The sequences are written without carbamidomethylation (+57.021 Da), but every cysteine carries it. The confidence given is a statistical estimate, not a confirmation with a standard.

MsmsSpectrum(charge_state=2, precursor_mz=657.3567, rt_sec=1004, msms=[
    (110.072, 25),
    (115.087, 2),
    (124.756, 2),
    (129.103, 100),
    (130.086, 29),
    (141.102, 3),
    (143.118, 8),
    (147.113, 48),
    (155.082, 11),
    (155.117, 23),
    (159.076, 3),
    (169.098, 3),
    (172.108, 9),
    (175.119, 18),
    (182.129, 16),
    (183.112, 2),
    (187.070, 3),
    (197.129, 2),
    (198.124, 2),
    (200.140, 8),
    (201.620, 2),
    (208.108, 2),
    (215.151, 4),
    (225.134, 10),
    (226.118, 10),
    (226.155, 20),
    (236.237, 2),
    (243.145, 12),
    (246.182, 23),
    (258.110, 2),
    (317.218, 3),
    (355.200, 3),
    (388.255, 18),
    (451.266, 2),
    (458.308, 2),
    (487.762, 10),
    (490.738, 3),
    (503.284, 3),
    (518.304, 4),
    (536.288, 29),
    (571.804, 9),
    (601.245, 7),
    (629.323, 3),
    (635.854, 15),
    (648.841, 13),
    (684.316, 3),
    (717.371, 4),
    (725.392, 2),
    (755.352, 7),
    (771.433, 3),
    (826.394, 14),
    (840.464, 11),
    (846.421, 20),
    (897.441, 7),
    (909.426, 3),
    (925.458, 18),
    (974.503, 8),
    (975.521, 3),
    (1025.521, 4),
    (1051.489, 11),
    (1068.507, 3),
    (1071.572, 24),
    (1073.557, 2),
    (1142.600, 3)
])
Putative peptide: [Carbamyl]-KAPKEDVDAAVK (99%)
Modified residues: carbamylation on the N-terminus; Molecular formula: C56H96N16O20; Theoretical neutral mass: 1312.6987 Da; Precursor error: +0.1 ppm; Cleavages seen: 10 of 11; Precursor neutral mass: 1312.699 Da; Residues the ladder does not order: D6-V7
Fragment assignments: 129.103 is y1-H2O; 130.086 is y1-NH3; 141.102 is int. AP-CO; 147.113 is y1; 159.076 is int. DA-CO; 169.098 is int. AP; 172.108 is b1; 187.070 is int. DA; 215.151 is a2; 225.134 is b2-H2O; 226.118 is b2-NH3; 226.155 is int. PK; 243.145 is b2; 246.182 is y2; 258.110 is int. DAA; 317.218 is y3; 355.200 is int. PKE; 388.255 is y4; 451.266 is b4-NH3; 487.762 is y9++; 490.738 is b9-NH3++; 503.284 is y5; 536.288 is y10++; 571.804 is y11++; 648.841 is precursor-NH3++; 684.316 is int. PKEDVD; 717.371 is y7; 846.421 is y8; 909.426 is b8-NH3; 1071.572 is y10; 1142.600 is y11

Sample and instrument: Sample origin: Homo sapiens. Digestion was done with trypsin. Fragmentation technique: HCD.